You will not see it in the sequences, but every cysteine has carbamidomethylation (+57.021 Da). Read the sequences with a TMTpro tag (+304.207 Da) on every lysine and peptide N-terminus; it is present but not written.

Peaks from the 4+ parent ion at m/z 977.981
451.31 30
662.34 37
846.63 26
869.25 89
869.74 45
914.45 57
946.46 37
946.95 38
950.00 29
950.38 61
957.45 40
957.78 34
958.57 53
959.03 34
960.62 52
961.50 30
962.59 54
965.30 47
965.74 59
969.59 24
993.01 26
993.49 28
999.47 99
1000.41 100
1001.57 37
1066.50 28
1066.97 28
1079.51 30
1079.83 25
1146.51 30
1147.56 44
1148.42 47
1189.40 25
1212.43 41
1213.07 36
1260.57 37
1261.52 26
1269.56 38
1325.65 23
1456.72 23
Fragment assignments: y8 999.47, y9 1146.51, y10 1260.57, b13^2+ 1066.50, b14^2+ 1147.56, b15^2+ 1212.43, b17^2+ 1325.65, y10 isotope 1261.52
Possible identities: {"ADNNFNKEQQN(deam)AFYEILNM(ox)PNLNEEQR": "speculative, 20%", "ADNNFN(deam)KEQQNAFYEILNM(ox)PNLNEEQR": "speculative, 10%", "ADN(deam)NFNKEQQNAFYEILNM(ox)PNLNEEQR": "speculative, 10%", "ADNN(deam)FNKEQQNAFYEILNM(ox)PNLNEEQR": "speculative, 10%", "something unlisted": "tentative, 50%"}
Positional isomers that this scan does not fully resolve.
Measured neutral mass: 3907.895 Da

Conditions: The sample analysed here came from Homo sapiens. Chemical proteomic (activity-based protein profiling) study of bicyclopyrrolidine acrylamide stereoprobes to find proteins they engage stereoselectively in human cancer cells, leading to a TRMT112 ligand that acts only in the METTL5 complex. These runs are fractions of one TMT multiplex from protein-directed ABPP in Ramos cells pretreated with non-alkyne competitors or DMSO and then with stereomatched alkyne probes. Ramos cells treated with competitors (50 µM, 3 h) then alkyne probes (10 µM, 1 h); lysate click-conjugated to biotin-azide, streptavidin-enriched, on-bead trypsin digest, TMT labelled, fractionated; C18 nanoLC, Orbitrap MS3-based TMT quantification. Recorded for this sample: strain: Ramos; material: cells; extract: streptavidin enrichment of probe-labelled proteins (protein-directed ABPP); method: TMT multiplex, MS3, Orbitrap; multiplexed conditions: DMSO or competitors FWG-1A, FWG-1B, FWG-2A, FWG-2B (50 µM, 3 h) followed by alkyne probes FWG-3A, FWG-3B, FWG-4A, FWG-4B (10 µM, 1 h); fraction: 07. Proteolysis: trypsin. Spectra were acquired by CID fragmentation. Fragment m/z values are accurate only to about 0.5.